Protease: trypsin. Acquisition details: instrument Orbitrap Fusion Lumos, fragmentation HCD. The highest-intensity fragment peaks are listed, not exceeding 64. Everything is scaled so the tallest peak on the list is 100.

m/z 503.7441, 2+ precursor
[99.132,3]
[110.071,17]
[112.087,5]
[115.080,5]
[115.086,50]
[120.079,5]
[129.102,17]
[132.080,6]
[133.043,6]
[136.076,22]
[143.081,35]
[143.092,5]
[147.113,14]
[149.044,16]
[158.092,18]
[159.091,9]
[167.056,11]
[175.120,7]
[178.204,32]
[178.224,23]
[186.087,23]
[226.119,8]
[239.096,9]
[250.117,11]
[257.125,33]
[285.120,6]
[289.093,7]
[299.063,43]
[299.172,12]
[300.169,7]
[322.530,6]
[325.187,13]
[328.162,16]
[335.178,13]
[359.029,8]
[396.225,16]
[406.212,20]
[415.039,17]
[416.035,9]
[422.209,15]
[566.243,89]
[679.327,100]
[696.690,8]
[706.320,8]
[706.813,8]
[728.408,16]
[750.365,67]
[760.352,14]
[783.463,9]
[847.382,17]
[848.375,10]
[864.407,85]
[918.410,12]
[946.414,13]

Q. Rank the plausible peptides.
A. AANALC(cam)AGMK
Certainty: firm, 99%

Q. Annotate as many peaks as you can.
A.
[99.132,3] n/a
[110.071,17] n/a
[112.087,5] n/a
[115.080,5] n/a
[115.086,50] a(2)
[120.079,5] n/a
[129.102,17] y(1)-H2O
[132.080,6] n/a
[133.043,6] imm C(cam)
[136.076,22] n/a
[143.081,35] b(2)
[143.092,5] n/a
[147.113,14] y(1)
[149.044,16] n/a
[158.092,18] internal AN-CO
[159.091,9] n/a
[167.056,11] n/a
[175.120,7] n/a
[178.204,32] n/a
[178.224,23] n/a
[186.087,23] internal AN
[226.119,8] n/a
[239.096,9] n/a
[250.117,11] n/a
[257.125,33] b(3)
[285.120,6] n/a
[289.093,7] n/a
[299.063,43] n/a
[299.172,12] internal NAL
[300.169,7] a(4)
[322.530,6] n/a
[325.187,13] n/a
[328.162,16] b(4)
[335.178,13] y(3)
[359.029,8] n/a
[396.225,16] n/a
[406.212,20] y(4)
[415.039,17] n/a
[416.035,9] n/a
[422.209,15] n/a
[566.243,89] y(5)
[679.327,100] y(6)
[696.690,8] n/a
[706.320,8] n/a
[706.813,8] n/a
[728.408,16] n/a
[750.365,67] y(7)
[760.352,14] n/a
[783.463,9] n/a
[847.382,17] y(8)-NH3
[848.375,10] n/a
[864.407,85] y(8)
[918.410,12] y(9)-NH3
[946.414,13] n/a

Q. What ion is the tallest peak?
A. The ion y(6) accounts for m/z 679.327: the last 6 residues (LCAGMK), charge 1+.

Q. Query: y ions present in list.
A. y1, y3, y4, y5, y6, y7 and y8.